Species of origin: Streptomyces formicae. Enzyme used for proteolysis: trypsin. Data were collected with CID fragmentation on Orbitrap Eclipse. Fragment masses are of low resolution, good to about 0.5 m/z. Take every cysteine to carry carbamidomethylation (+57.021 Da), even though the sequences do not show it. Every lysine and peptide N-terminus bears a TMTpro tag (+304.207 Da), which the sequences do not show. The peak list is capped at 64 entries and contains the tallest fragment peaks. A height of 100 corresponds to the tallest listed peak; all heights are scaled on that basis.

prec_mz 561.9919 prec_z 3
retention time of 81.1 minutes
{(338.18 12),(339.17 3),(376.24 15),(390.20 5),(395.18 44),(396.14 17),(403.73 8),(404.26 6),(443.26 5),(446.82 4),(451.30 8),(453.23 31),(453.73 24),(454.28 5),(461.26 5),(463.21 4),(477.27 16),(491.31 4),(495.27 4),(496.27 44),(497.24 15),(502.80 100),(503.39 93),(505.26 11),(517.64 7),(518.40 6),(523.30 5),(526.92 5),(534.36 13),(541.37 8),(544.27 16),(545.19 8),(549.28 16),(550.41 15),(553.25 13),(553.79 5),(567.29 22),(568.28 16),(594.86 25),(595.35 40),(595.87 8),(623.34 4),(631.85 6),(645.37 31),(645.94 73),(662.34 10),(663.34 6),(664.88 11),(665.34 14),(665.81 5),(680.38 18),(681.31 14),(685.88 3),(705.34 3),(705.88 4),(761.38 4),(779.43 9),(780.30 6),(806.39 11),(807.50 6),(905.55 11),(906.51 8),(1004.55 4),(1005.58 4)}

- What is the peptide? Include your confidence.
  {"LTTDAVVLATGYR": 0.99}

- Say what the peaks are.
  338.18 is y(2), 395.18 is y(3), 496.27 is y(4), 567.29 is y(5), 680.38 is y(6), 779.43 is y(7), 806.39 is b(5), 905.55 is b(6), 453.23 is b(6)^2, 1004.55 is b(7), 502.80 is b(7)^2, 595.35 is b(9)^2, 645.37 is b(10)^2, 549.28 is y(5)-18, 662.34 is y(6)-18, 664.88 is b(11)-18^2, 491.31 is a(2), 396.14 is y(3) isotope, 497.24 is y(4) isotope, 807.50 is b(5) isotope, 906.51 is b(6) isotope

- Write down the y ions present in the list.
  y2, y3, y4, y5, y6 and y7.

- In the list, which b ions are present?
  b5, b6, b7, b9 and b10.

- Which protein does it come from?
  L-lysine N6-monooxygenase MbtG (J4032_25965, A0ABY3WT17), residues 356 to 368 (other genes whose proteins hold it: 1).